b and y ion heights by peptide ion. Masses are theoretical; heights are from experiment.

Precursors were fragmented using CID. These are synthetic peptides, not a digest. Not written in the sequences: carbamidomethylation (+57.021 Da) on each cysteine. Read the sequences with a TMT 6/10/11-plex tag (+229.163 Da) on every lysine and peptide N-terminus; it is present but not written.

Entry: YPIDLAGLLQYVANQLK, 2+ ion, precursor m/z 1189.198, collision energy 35
376.276 14 y1
393.234 30 b1
489.360 8 y2
490.286 5 b2
596.848 2 y8²⁺
603.370 16 b3
617.418 11 y3
653.390 2 y9²⁺
709.932 1 y10²⁺
718.397 100 b4
731.461 27 y4
738.443 1 y11²⁺
773.961 2 y12²⁺
802.498 41 y5
830.503 2 y13²⁺
831.481 30 b5
888.017 22 y14²⁺
901.567 34 y6
902.518 43 b6
944.559 22 y15²⁺
959.540 30 b7
993.085 12 y16²⁺
1064.630 33 y7
1072.624 46 b8
1192.689 5 y8
1305.773 51 y9
1313.767 25 b10
1418.857 15 y10
1475.878 45 y11
1476.830 48 b11
1546.915 25 y12
1575.898 20 b12
1646.936 9 b13
1660.000 80 y13
1760.978 10 b14
1775.026 12 y14
1888.110 5 y15
1889.037 12 b15
1985.163 51 y16

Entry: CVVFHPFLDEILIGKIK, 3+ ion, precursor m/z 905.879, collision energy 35
376.276 34 y1
390.201 14 b1
423.812 3 y3²⁺
436.736 6 b5²⁺
452.323 6 y4²⁺
485.263 2 b6²⁺
489.360 33 y2
508.865 8 y5²⁺
558.797 11 b7²⁺
565.407 9 y6²⁺
588.338 26 b3
615.339 13 b8²⁺
621.949 7 y7²⁺
672.852 34 b9²⁺
686.471 31 y8²⁺
735.406 37 b4
737.374 100 b10²⁺
743.984 7 y9²⁺
793.916 38 b11²⁺
800.526 5 y10²⁺
846.618 16 y3
850.458 53 b12²⁺
872.465 55 b5
874.060 65 y11²⁺
922.587 52 y12²⁺
935.510 5 b14²⁺
969.518 2 b6
991.116 20 y13²⁺
1016.723 32 y5
1064.650 16 y14²⁺
1114.185 29 y15²⁺
1116.586 3 b7
1129.807 27 y6
1163.719 15 y16²⁺
1170.681 45 b16²⁺
1229.670 2 b8
1242.891 9 y7
1344.697 15 b9
1371.934 9 y8
1473.740 2 b10
1486.961 6 y9
1586.824 3 b11
1600.045 3 y10
1699.908 2 b12
1747.113 1 y11
1812.992 4 b13
1844.166 2 y12

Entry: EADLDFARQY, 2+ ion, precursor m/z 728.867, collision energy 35
359.213 11 b1
430.250 6 b2
466.241 3 y3
537.278 3 y4
545.277 67 b3
574.301 19 b8²⁺
638.330 32 b9²⁺
658.361 7 b4
684.346 92 y5
773.388 100 b5
799.373 4 y6
912.457 45 y7
920.456 11 b6
991.493 10 b7
1027.484 4 y8
1098.521 8 y9
1147.594 1 b8

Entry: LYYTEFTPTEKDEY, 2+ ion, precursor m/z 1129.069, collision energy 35
343.254 15 b1
506.318 42 b2
669.381 39 b3
770.429 29 b4
783.409 32 y4
899.471 80 b5
912.451 10 y5
916.498 18 b11²⁺
974.011 100 b12²⁺
1013.499 7 y6
1038.532 64 b13²⁺
1046.540 63 b6
1110.552 73 y7
1147.587 70 b7
1211.599 58 y8
1345.688 4 b9
1358.668 54 y9
1474.730 12 b10
1487.710 24 y10
1588.758 40 y11
1751.821 27 y12
1914.885 25 y13

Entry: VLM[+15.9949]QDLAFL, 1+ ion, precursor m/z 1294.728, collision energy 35
442.323 6 b2
589.358 4 b3
717.417 6 b4
832.444 40 b5
853.412 3 y7
945.528 38 b6
966.496 2 y8
1016.565 87 b7
1163.633 100 b8

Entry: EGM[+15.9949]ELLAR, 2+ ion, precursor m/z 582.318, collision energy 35
175.119 22 y1
246.156 4 y2
301.187 4 y5²⁺
359.213 34 b1
403.215 7 y7²⁺
416.234 7 b2
472.324 100 y4
563.270 16 b3
601.367 8 y5
692.312 67 b4
748.402 5 y6
805.396 56 b5
918.480 34 b6
989.518 42 b7

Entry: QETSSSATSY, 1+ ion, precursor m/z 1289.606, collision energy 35
358.229 2 b1
487.271 31 b2
588.319 26 b3
675.351 25 b4
762.383 39 b5
803.342 4 y8
849.415 56 b6
920.452 80 b7
932.384 2 y9
1021.500 100 b8
1108.532 72 b9

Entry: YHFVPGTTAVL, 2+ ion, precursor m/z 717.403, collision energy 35
231.170 2 y2
393.234 1 b1
516.279 3 b7²⁺
530.292 3 b2
561.324 1 y6
566.803 9 b8²⁺
602.322 93 b9²⁺
651.856 87 b10²⁺
658.377 55 y7
677.361 7 b3
757.445 3 y8
776.429 100 b4
930.503 1 b6
1031.551 2 b7
1203.636 3 b9